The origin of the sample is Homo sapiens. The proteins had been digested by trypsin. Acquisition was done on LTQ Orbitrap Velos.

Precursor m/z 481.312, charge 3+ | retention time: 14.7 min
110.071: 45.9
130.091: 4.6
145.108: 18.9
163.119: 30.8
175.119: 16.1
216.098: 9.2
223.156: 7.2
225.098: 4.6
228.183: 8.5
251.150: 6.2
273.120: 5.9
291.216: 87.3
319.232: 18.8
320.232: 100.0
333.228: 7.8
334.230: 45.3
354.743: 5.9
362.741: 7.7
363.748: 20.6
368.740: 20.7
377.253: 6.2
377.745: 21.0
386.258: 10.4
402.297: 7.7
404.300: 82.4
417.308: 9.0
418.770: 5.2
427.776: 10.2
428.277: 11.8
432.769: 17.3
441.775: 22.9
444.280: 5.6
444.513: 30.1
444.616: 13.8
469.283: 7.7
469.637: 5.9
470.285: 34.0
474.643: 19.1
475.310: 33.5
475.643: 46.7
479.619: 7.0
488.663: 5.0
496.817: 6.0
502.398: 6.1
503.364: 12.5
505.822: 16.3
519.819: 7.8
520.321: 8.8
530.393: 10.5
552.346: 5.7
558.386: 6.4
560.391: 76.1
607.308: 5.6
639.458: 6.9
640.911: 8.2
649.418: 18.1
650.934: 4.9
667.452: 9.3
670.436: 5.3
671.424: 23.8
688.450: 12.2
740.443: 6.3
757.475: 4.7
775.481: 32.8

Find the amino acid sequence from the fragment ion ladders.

Precursor m/z 481.312 at 3+ works out to 1440.914 Da neutral mass.

y series from the C-terminal end, starting value H2O + H+ (19.018):
y1 291.216: +272.198 = K(+144.10)
y2 404.300: +113.084 = L/I
y3 503.364: +99.064 = V
y4 560.391: +57.027 = G
y5 688.450: +128.059 = Q
y6 775.481: +87.031 = S
The gap from the last y ion to the whole peptide (MH+) is 666.44, which corresponds to residues left unassigned

In the b series, reading runs from the N-terminus and begins at a proton (1.007):
b1 417.308: +416.301 = K(+144.10) with the terminal +144.10
b2 530.393: +113.085 = L/I
b3 667.452: +137.059 = H

The sequence assigned to this spectrum is (+144.10)-K(+144.10)LHSQGVLK(+144.10), and its computed mass is 1440.914 Da. The steps do not tell L from I, so the letters chosen there are not shown by the ladders.

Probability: 99%
Peak assignments: 291.216 = y1+; 404.300 = y2+; 560.391 = y4+; 475.643 = parent-NH3+++; 110.071 = imm H; 334.230 = b3++; 470.285 = b6++; 475.310 = parent-H2O+++; 775.481 = y6+; 671.424 = y5-NH3+; 441.775 = b5++; 377.745 = b4++; 368.740 = b4-H2O++; 145.108 = tag ion; 432.769 = b5-H2O++; 503.364 = y3+; 688.450 = y5+; 530.393 = b2+; 667.452 = b3+; 216.098 = internal SQ; 417.308 = b1+; 520.321 = b7++ isotope; 519.819 = b7++; 223.156 = internal LH-CO; 639.458 = a3+; 251.150 = internal LH; 502.398 = a2+; 273.120 = internal SQG; 757.475 = y6-H2O+; 225.098 = internal HS